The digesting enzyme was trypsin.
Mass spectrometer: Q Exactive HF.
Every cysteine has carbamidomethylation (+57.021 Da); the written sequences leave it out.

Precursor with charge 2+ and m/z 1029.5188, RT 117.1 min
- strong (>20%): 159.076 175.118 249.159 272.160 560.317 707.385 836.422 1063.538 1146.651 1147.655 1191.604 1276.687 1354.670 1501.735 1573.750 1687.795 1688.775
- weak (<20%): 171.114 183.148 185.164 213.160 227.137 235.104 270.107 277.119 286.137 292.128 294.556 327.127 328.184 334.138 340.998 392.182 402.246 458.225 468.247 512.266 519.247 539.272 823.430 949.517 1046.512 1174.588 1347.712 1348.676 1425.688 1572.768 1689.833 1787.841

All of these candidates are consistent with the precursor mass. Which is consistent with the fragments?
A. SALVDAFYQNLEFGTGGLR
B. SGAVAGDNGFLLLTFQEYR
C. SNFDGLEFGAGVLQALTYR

Which one? A, SALVDAFYQNLEFGTGGLR.

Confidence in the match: confident, 99%
Labelled peaks: 159.076 -> b(2); 171.114 -> int GL; 175.118 -> y(1); 185.164 -> int LV-CO; 213.160 -> int LV; 272.160 -> b(3); 277.119 -> int EF; 286.137 -> int VDA; 292.128 -> int YQ; 328.184 -> int LVD; 334.138 -> int DAF; 402.246 -> y(4); 468.247 -> b(5)-H2O; 519.247 -> int YQNL; 539.272 -> b(6)-H2O; 560.317 -> y(6); 707.385 -> y(7); 836.422 -> y(8); 949.517 -> y(9); 1046.512 -> y(10)-NH3; 1063.538 -> y(10); 1174.588 -> y(11)-NH3; 1191.604 -> y(11); 1354.670 -> y(12); 1501.735 -> y(13); 1572.768 -> y(14); 1687.795 -> y(15); 1688.775 -> y(15) 13C